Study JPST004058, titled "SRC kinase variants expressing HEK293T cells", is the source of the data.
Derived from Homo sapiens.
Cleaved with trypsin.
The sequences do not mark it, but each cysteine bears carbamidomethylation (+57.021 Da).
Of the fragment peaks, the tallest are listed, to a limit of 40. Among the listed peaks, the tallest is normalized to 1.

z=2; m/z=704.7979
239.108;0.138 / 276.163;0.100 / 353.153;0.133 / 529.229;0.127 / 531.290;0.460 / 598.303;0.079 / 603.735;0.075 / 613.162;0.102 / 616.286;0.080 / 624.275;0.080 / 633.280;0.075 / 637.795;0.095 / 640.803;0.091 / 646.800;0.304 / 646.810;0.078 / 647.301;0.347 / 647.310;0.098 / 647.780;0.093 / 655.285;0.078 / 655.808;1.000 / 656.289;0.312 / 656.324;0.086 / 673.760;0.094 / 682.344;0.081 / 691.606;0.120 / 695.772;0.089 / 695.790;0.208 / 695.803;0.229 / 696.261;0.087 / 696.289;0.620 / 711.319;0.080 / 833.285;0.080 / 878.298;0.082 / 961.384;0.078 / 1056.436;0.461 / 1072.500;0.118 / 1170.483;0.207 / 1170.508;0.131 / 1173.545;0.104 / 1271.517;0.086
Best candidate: HTNPSSSS[Phospho]PGTRT (75%); else HTNPSSS[Phospho]SPGTRT (20%)
Too few site-determining ions to place the modification firmly.
Protein: Transforming growth factor-beta receptor-associated protein 1 (TGFBRAP1, Q8WUH2) | Protein's organism: Homo sapiens | Precursor neutral mass: 1407.581 Da
Annotation (top candidate):
655.808,prec-H3PO4++
696.289,prec-NH3++
1056.436,y10
531.290,y5
695.790,prec-H2O++
1170.483,y11
353.153,b3
1072.500,y11-H3PO4
1173.545,y12-H3PO4
276.163,y2
1271.517,y12
878.298,b8
624.275,b6
711.319,b7